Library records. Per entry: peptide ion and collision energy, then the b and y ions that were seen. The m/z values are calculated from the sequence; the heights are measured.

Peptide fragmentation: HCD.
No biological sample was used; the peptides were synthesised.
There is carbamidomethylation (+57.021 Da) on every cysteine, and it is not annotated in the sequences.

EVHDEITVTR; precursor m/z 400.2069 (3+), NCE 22
175.119	3% <y1>;
188.121	5% <y3²⁺>;
229.118	1% <b2>;
238.645	17% <y4²⁺>;
276.167	36% <y2>;
295.187	1% <y5²⁺>;
305.627	2% <b5²⁺>;
362.169	1% <b6²⁺>;
366.177	2% <b3>;
375.235	66% <y3>;
412.693	3% <b7²⁺>;
476.283	100% <y4>;
481.204	3% <b4>;
485.751	3% <y8²⁺>;
535.285	1% <y9²⁺>;
589.367	2% <y5>;
610.247	40% <b5>;
718.409	1% <y6>;
723.331	20% <b6>;
824.378	5% <b7>

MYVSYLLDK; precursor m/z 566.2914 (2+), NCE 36
147.113	36% <y1>;
262.140	64% <y2>;
295.111	100% <b2>;
375.224	59% <y3>;
488.308	58% <y4>;
738.403	95% <y6>;
837.472	72% <y7>;
1000.535	46% <y8>

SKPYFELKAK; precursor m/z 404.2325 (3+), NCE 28
147.113	6% <y1>;
157.097	1% <b3²⁺>;
173.626	1% <y3²⁺>;
216.134	21% <b2>;
218.150	11% <y2>;
230.168	7% <y4²⁺>;
294.689	1% <y5²⁺>;
313.187	1% <b3>;
346.245	10% <y3>;
368.224	2% <y6²⁺>;
376.684	1% <b6²⁺>;
449.755	5% <y7²⁺>;
459.329	19% <y4>;
476.250	4% <b4>;
498.282	100% <y8²⁺>;
562.329	2% <y9²⁺>;
588.372	18% <y5>;
623.319	3% <b5>;
735.440	49% <y6>;
865.445	1% <b7>;
898.503	26% <y7>;
995.556	1% <y8>

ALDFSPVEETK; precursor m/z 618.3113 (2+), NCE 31
147.113	43% <y1>;
185.128	58% <b2>;
248.160	18% <y2>;
300.155	68% <b3>;
377.203	18% <y3>;
506.246	19% <y4>;
534.256	6% <b5>;
702.367	100% <y6>;
789.399	80% <y7>;
936.467	45% <y8>;
1051.494	94% <y9>

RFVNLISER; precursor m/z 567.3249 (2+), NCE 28
175.119	100% <y1>;
304.177	2% <b2>;
391.194	5% <y3>;
403.245	5% <b3>;
504.278	6% <y4>;
517.288	9% <b4>;
617.362	5% <y5>;
630.372	18% <b5>;
731.405	6% <y6>;
743.456	30% <b6>;
830.473	22% <y7>;
830.488	22% <b7>;
959.531	72% <b8>;
977.541	36% <y8>

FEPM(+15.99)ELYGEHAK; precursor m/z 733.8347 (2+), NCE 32
147.113	6% <y1>;
218.150	11% <y2>;
277.118	13% <b2>;
355.209	14% <y3>;
484.251	3% <y4>;
541.273	17% <y5>;
547.253	5% <y9²⁺>;
595.779	100% <y10²⁺>;
704.336	26% <y6>;
763.333	1% <b6>;
817.420	16% <y7>;
946.463	28% <y8>;
1093.498	7% <y9>;
1190.551	13% <y10>

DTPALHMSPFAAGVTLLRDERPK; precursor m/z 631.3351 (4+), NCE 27
147.113	1% <y1>;
217.082	21% <b2>;
244.166	1% <y2>;
400.267	1% <y3>;
452.265	3% <y12³⁺>;
475.724	3% <b9²⁺>;
475.944	2% <y13³⁺>;
529.309	5% <y4>;
549.258	3% <b10²⁺>;
557.318	14% <y15³⁺>;
564.330	7% <y9²⁺>;
584.776	6% <b11²⁺>;
586.328	3% <y16³⁺>;
613.864	6% <y10²⁺>;
620.295	2% <b12²⁺>;
635.315	1% <b6>;
642.375	40% <y11²⁺>;
648.806	1% <b13²⁺>;
675.695	4% <y18³⁺>;
677.894	33% <y12²⁺>;
713.412	33% <y13²⁺>;
737.069	5% <y20³⁺>;
769.419	100% <y21³⁺>;
786.946	6% <y14²⁺>;
835.473	12% <y15²⁺>;
853.387	4% <b8>;
878.989	6% <y16²⁺>;
944.509	4% <y17²⁺>;
1013.039	2% <y18²⁺>;
1097.508	2% <b10>;
1168.546	1% <b11>

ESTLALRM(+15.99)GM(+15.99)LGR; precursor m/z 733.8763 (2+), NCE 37
175.119	100% <y1>;
217.082	18% <b2>;
232.140	22% <y2>;
318.130	38% <b3>;
345.224	31% <y3>;
431.214	15% <b4>;
502.251	21% <b5>;
549.281	18% <y5>;
615.335	9% <b6>;
625.839	11% <y11²⁺>;
669.355	19% <y12²⁺>;
771.436	40% <b7>

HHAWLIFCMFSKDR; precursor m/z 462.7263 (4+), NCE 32
175.119	56% <y1>;
266.624	42% <b4²⁺>;
275.125	63% <b2>;
346.162	38% <b3>;
418.241	18% <y3>;
472.210	64% <y7²⁺>;
505.273	52% <y4>;
532.242	61% <b4>;
545.744	95% <y8²⁺>;
602.286	33% <y9²⁺>;
645.326	63% <b5>;
652.341	82% <y5>;
658.828	10% <y10²⁺>;
758.410	13% <b6>;
783.382	100% <y6>;
943.412	63% <y7>;
1090.481	26% <y8>

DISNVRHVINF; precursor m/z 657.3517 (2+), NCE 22
166.086	7% <y1>;
229.118	6% <b2>;
280.129	38% <y2>;
316.150	2% <b3>;
393.213	16% <y3>;
411.714	4% <b7²⁺>;
430.193	2% <b4>;
461.249	34% <b8²⁺>;
492.282	3% <y4>;
499.780	3% <y8²⁺>;
517.791	60% <b9²⁺>;
529.262	6% <b5>;
543.296	26% <y9²⁺>;
574.812	100% <b10²⁺>;
599.838	21% <y10²⁺>;
629.341	12% <y5>;
685.363	7% <b6>;
785.442	10% <y6>;
822.422	11% <b7>;
884.510	3% <y7>;
921.490	26% <b8>;
998.553	3% <y8>;
1034.574	31% <b9>;
1085.585	9% <y9>

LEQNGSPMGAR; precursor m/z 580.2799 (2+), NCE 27
175.119	5% <y1>;
243.134	43% <b2>;
246.156	2% <y2>;
266.139	13% <y5²⁺>;
303.178	20% <y3>;
371.193	17% <b3>;
395.187	1% <y8²⁺>;
434.218	5% <y4>;
459.217	50% <y9²⁺>;
485.235	7% <b4>;
523.738	8% <y10²⁺>;
531.271	100% <y5>;
542.257	3% <b5>;
618.303	22% <y6>;
629.289	4% <b6>;
675.324	56% <y7>;
789.367	81% <y8>;
917.426	63% <y9>;
1046.468	7% <y10>

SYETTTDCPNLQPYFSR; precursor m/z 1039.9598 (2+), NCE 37
175.119	14% <y1>;
251.103	35% <b2>;
262.151	14% <y2>;
380.145	10% <b3>;
409.219	11% <y3>;
481.193	5% <b4>;
561.291	1% <y9²⁺>;
572.283	5% <y4>;
582.241	1% <b5>;
669.336	100% <y5>;
683.288	1% <b6>;
797.394	16% <y6>;
910.478	8% <y7>;
1024.521	4% <y8>;
1121.574	50% <y9>;
1281.604	31% <y10>;
1396.631	13% <y11>;
1497.679	11% <y12>;
1598.727	6% <y13>;
1699.774	2% <y14>;
1828.817	1% <y15>

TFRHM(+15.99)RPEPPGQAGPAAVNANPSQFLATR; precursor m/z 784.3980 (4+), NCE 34
175.119	12% <y1>;
276.167	6% <y2>;
347.204	12% <y3>;
405.224	3% <b3>;
423.214	1% <b6²⁺>;
441.552	1% <b11³⁺>;
460.253	19% <y8²⁺>;
484.238	9% <b12³⁺>;
507.918	9% <b13³⁺>;
517.275	1% <y9²⁺>;
526.925	16% <b14³⁺>;
536.261	6% <b8²⁺>;
542.283	1% <b4>;
559.276	8% <b15³⁺>;
582.955	8% <b16³⁺>;
584.788	2% <b9²⁺>;
606.634	4% <b17³⁺>;
607.356	18% <y5>;
661.825	5% <b11²⁺>;
701.350	12% <b20³⁺>;
725.854	21% <b12²⁺>;
735.415	22% <y6>;
739.364	3% <b21³⁺>;
761.373	14% <b13²⁺>;
789.883	100% <b14²⁺>;
822.447	21% <y7>;
838.410	2% <b15²⁺>;
842.942	3% <y17²⁺>;
873.928	27% <b16²⁺>;
909.447	40% <b17²⁺>;
919.500	93% <y8>;
958.981	13% <b18²⁺>;
984.008	6% <y20²⁺>;
1016.003	7% <b19²⁺>;
1033.542	24% <y9>;
1051.521	5% <b20²⁺>;
1071.515	4% <b8>;
1104.580	10% <y10>;
1108.542	7% <b21²⁺>;
1218.623	13% <y11>;
1317.691	3% <y12>